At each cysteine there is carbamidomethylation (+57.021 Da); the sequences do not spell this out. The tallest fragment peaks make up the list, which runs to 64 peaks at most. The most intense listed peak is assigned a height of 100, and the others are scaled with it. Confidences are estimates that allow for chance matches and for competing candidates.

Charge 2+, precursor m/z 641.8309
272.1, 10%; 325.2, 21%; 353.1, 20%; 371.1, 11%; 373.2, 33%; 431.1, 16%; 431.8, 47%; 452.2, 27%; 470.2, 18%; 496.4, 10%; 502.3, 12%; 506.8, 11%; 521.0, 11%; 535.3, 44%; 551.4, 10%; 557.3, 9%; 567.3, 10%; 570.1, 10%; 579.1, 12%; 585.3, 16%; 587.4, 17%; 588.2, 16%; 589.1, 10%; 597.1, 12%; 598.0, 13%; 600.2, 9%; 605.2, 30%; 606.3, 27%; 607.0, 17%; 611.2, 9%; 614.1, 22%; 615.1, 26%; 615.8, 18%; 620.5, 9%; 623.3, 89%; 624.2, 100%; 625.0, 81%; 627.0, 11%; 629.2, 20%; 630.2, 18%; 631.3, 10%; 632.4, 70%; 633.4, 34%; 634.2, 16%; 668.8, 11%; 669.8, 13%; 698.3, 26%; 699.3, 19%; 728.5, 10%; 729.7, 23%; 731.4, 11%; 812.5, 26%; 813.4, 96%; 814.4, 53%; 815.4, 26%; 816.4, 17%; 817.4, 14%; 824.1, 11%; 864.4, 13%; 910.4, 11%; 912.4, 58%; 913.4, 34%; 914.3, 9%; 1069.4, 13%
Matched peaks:
b3	272.1
b4-18	353.1
b4	371.1
y3	373.2
b5-18	452.2
b5	470.2
y4	502.3
b6-18	567.3
b6	585.3
p-18^2	632.4
y6	698.3
y7	813.4
y7 M+1	814.4
b9	910.4
y8	912.4
y8 M+1	913.4
Candidate sequences: {"EAAVVDPVEPEK": "secure"}
Mods: none; Elemental formula: C56H91N13O21; Intensity explained: 33%; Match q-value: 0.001; Observed mass: 1281.647 Da

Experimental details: For digestion, trypsin was used. How were the ions fragmented? By CID. The fragment scans are low resolution (about ±0.5 m/z).